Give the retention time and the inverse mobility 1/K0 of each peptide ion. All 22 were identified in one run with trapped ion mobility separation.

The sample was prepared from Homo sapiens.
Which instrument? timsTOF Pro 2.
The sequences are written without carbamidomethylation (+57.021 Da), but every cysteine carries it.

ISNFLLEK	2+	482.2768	60.7	0.851
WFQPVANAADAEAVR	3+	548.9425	67.2	0.857
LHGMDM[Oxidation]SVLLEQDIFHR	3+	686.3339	74.0	0.974
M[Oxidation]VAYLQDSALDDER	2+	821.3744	59.4	1.085
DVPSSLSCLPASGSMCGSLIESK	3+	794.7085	80.2	0.972
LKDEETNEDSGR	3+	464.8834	32.9	0.801
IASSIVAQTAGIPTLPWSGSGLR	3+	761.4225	92.0	1.038
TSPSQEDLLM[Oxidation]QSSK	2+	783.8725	45.3	1.055
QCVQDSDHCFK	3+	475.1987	31.9	0.815
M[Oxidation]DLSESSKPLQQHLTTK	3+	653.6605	42.6	0.928
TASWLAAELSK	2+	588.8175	67.9	0.927
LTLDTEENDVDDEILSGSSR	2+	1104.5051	75.2	1.230
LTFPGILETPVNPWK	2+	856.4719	97.0	1.100
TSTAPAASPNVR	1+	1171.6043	32.1	1.420
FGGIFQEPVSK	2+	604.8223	62.6	0.939
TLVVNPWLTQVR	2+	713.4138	79.8	1.028
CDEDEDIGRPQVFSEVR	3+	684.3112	59.1	0.919
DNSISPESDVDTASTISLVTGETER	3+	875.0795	82.0	1.113
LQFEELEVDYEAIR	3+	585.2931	85.3	0.881
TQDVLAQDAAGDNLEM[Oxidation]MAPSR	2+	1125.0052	64.7	1.241
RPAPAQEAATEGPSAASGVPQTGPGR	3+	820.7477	43.3	0.964
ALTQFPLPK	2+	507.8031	64.1	0.865